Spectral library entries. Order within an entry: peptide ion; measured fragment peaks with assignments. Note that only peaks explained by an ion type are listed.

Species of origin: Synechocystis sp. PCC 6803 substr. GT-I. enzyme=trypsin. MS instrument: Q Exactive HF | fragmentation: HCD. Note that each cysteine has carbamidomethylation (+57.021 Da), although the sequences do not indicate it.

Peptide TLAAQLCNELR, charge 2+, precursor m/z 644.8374
101.0714 190 immonium Q
102.0554 82 immonium E
115.0871 70 internal AA-CO
133.0433 98 immonium C(cam)
143.0816 96 internal AA
175.1192 262 y1
185.1286 73 internal LA
187.1443 999 a2
200.1032 79 internal AQ
215.1394 658 b2
268.1651 60 b3-H2O
271.1404 115 internal AAQ
286.1764 317 b3
288.2029 149 y2
357.2134 65 b4
457.7304 57 y7-H2O++
531.2889 119 y4
691.3190 347 y5
804.4041 454 y6
915.4347 79 y7-NH3
932.4621 378 y7
1003.4997 371 y8
1074.5377 618 y9
Confidence in the match: almost certain

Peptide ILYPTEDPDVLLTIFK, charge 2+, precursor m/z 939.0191
129.1024 47 y1-H2O
130.0862 46 y1-NH3
136.0758 590 immonium Y
147.1127 79 y1
171.1129 154 internal PT-CO
181.0972 62 internal PT-H2O
199.1079 208 internal PT
199.1807 581 a2
213.0871 88 internal DP
227.1755 999 b2
231.0974 44 internal TE
233.1286 67 internal YP-CO
261.1234 71 internal YP
294.1812 228 y2
310.1396 112 internal PTE-H2O
328.1498 94 internal PTE
346.1246 61 internal TED
390.2388 75 b3
407.2646 63 y3
443.1773 481 internal PTED
508.3132 165 y4
523.3174 44 y9++
538.3231 48 internal PDVLL
621.3971 85 y5
639.3728 43 internal PDVLLT
655.2556 45 internal PTEDPD
734.4785 92 y6
744.4030 706 y13++
825.9346 372 y14++
833.5480 97 y7
1045.6294 860 y9
1160.6589 230 y10
1289.7001 231 y11
1390.7506 262 y12
1487.7997 649 y13
1650.8704 68 y14
Confidence in the match: almost certain

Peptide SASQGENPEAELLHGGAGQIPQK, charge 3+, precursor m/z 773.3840
159.0765 396 b2
198.0877 65 internal SQ-H2O
201.0872 38 internal EA
216.0981 281 internal SQ
226.1187 142 internal PQ
228.0979 90 b3-H2O
246.1084 81 b3
354.2144 36 y3-H2O
356.1561 148 b4-H2O
372.2242 999 y3
374.1674 69 b4
485.3066 42 y4
496.7671 116 y10++
540.2648 34 internal PEAEL
653.3497 69 internal PEAELL
670.3873 34 y6
709.8892 84 y14++
710.3922 108 y14++ 13C
798.4481 65 y8
822.9384 844 y16++
855.4677 384 y9
871.4457 73 y17-NH3++
879.9603 384 y17++
944.4802 113 y18++
964.4790 102 y19-NH3++
972.9920 724 y19++
992.5266 293 y10
1028.5105 131 y20-NH3++
1080.5341 94 y21++
1218.6984 42 y12
Confidence in the match: almost certain

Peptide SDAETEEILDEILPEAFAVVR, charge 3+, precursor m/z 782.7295
175.0710 10 a2
175.1192 39 y1
199.1079 50 internal PE-CO
199.1805 21 internal IL-CO
201.0872 22 internal AE
203.0666 30 b2
227.1026 68 internal PE
227.1755 10 internal IL
229.1186 17 internal LD
243.1339 11 internal EI
245.0768 48 internal DE
274.1035 34 b3
274.1872 17 y2
298.1396 47 internal PEA
342.2018 11 internal ILD
358.1611 53 internal LDE
360.1402 21 internal ETE
373.2547 21 y3
403.1454 31 b4
444.2929 37 y4
444.7506 265 y8++
471.2458 30 internal EILD
473.2243 12 internal TEEI
486.1826 15 b5-H2O
501.2935 27 y9++
504.1938 15 b5
516.2432 11 internal PEAFA
591.3616 71 y5
615.2256 32 b6-H2O
615.3126 12 internal PEAFAV
633.2354 32 b6
662.3984 157 y6
744.2704 32 b7-H2O
762.2791 69 b7
791.4421 88 y7
847.3662 11 a8
857.3515 50 b8-H2O
871.4689 12 y8-NH3
875.3627 129 b8
888.4936 999 y8
970.4375 23 b9-H2O
988.4463 44 b9
1001.5783 135 y9
1085.4604 17 b10-H2O
1103.4755 58 b10
1114.6609 24 y10
1214.5026 41 b11-H2O
1232.5173 122 b11
1327.5892 16 b12-H2O
1345.6011 16 b12
1358.7339 21 y12
Confidence in the match: almost certain